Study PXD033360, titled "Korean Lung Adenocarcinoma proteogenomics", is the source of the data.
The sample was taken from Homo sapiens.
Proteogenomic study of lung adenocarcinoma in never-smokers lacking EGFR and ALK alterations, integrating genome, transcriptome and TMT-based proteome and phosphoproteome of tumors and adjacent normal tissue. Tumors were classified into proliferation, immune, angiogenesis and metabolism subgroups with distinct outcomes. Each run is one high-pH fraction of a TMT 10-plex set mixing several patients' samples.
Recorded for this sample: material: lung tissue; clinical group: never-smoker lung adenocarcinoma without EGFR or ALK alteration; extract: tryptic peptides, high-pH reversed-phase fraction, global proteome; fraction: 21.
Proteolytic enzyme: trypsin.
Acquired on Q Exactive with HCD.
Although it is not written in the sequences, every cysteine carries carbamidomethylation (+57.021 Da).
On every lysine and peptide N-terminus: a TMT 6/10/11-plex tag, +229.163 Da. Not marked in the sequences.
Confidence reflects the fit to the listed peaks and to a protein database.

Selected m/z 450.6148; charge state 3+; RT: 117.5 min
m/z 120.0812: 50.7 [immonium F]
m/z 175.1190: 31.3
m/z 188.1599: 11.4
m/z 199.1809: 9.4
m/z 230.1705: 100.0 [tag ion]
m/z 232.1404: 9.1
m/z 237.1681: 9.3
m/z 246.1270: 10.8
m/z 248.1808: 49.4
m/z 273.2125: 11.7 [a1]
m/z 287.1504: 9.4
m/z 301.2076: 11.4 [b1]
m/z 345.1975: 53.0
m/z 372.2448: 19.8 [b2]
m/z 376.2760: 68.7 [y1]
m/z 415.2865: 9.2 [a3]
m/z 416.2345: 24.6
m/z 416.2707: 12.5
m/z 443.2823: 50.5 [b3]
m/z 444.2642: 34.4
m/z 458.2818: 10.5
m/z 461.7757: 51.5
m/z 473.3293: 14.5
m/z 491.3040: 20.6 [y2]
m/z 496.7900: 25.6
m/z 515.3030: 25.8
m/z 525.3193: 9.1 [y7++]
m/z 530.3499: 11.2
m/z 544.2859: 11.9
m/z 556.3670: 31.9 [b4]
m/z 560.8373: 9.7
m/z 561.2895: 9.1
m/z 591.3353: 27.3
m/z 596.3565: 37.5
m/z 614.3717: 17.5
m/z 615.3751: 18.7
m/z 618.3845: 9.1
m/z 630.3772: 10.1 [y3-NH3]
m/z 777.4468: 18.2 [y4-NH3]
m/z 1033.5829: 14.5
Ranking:
1) AAALFRDK, probability 0.99
Mods: only the fixed ones
Formula: C56[13C]8H106N14[15N]2O15
Monoisotopic mass: 1348.8233 Da
Mass error: -0.5 ppm
Matched intensity: 42%
Bond coverage: 6 of 7
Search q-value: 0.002
Protein match: ADP-ribosylation factor GTPase-activating protein 1 (ARFGAP1, Q8N6T3)
Location: 107-114
Protein's organism: Homo sapiens
Order taken from the database: F5-R6